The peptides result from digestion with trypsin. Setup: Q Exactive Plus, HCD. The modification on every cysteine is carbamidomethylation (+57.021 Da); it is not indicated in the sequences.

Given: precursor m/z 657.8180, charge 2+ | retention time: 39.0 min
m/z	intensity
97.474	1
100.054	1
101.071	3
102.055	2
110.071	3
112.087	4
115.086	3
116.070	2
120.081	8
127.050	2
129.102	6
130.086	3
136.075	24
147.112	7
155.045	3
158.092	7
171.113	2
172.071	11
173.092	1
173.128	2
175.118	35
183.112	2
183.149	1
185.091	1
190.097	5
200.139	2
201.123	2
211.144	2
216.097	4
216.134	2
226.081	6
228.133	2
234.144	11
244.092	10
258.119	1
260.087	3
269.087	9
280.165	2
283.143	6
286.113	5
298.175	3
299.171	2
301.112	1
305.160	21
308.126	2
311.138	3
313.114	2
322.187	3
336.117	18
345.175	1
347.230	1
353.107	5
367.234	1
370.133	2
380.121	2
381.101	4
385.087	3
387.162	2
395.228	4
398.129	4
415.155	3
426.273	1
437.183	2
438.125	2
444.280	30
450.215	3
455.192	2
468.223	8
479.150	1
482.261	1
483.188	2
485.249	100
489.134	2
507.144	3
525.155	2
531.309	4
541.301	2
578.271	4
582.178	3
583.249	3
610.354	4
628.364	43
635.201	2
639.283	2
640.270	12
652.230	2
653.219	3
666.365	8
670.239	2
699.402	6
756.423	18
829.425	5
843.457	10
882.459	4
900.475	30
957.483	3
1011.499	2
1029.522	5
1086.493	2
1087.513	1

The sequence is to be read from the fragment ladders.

For the precursor at m/z 657.8180 in charge state 2+, the neutral mass is 1313.621 Da.

y series, C-terminal end first, starting from the mass of water plus a proton (19.018):
y1 147.112: +128.094 = K
y2 234.144: +87.032 = S
y3 347.230: +113.086 = L/I
y4 444.280: +97.050 = P
y5 531.309: +87.029 = S
y6 628.364: +97.055 = P
y7 699.402: +71.038 = A
y8 756.423: +57.021 = G
y9 843.457: +87.034 = S
y10 900.475: +57.018 = G
y11 1029.522: +129.047 = E
Intact peptide (MH+) less the final y ion: 285.11 = an open gap

Take a proton (1.007) as the start and read the b series from the N-terminus:
b2 172.071: +171.064 = a gap that fits G + N (order open)
b3 286.113: +114.042 = N
b4 415.155: +129.042 = E

Sequence with mass gaps: [171.064]NEGSGAPSPLSK. Read L as L or I.

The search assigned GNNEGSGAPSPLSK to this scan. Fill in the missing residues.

GN accounts for the 171.064 gap (calc. 171.064).
Its calculated mass is 1313.621 Da, and the precursor gives 1313.621.

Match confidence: confident
Explained peaks:
102.055  immonium E
129.102  y1-H2O
130.086  y1-NH3
147.112  y1
155.045  b2-NH3
172.071  b2
216.097  int. SGA
216.134  y2-H2O
234.144  y2
258.119  a3
269.087  b3-NH3
280.165  int. SPL-H2O
286.113  b3
298.175  int. SPL
301.112  int. NEG
347.230  y3
387.162  a4
395.228  int. PSPL
398.129  b4-NH3
415.155  b4
426.273  y4-H2O
444.280  y4
482.261  int. PSPLS
531.309  y5
610.354  y6-H2O
628.364  y6
670.239  b8-NH3
699.402  y7
756.423  y8
843.457  y9
882.459  y10-H2O
900.475  y10
1011.499  y11-H2O
1029.522  y11